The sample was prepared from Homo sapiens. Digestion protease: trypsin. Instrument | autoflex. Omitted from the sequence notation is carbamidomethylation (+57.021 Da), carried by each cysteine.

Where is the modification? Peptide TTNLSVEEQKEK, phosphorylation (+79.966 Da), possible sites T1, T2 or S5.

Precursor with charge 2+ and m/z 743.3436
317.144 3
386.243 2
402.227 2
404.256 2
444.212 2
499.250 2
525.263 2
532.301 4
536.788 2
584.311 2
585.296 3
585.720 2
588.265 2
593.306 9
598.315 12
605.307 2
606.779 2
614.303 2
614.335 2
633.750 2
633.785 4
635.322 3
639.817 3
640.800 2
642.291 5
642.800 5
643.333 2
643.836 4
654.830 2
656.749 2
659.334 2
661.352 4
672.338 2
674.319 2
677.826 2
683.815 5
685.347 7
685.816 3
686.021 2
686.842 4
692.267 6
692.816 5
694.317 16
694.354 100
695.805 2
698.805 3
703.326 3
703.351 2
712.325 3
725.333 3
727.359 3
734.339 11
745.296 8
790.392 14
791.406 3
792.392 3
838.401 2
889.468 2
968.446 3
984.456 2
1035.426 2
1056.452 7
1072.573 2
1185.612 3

The modification resides on S5; written in full, TTNLS(+79.97)VEEQKEK. Supporting ion data: b3 at 317.144, y10^2 at 642.291 and y8 at 1056.452. Fit: S5, not T2. Ion evidence (y10^2 at 642.291, y11^2 at 692.816 and y8 at 1056.452) fits S5, not T1.

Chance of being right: 0.99
Explained peaks:
317.14  b3
386.24  y3-18
404.26  y3
499.25  b5-98
532.30  y4
593.31  y10-98^2
598.32  b6-98
633.79  y10-17^2
642.29  y10^2
643.33  y5-18
643.84  y11-98^2
661.35  y5
683.82  y11-18^2
692.82  y11^2
694.35  parent-98^2
727.36  b7-98
734.34  parent-18^2
790.39  y6
889.47  y7
984.46  b9-98
1056.45  y8
1185.61  y10-98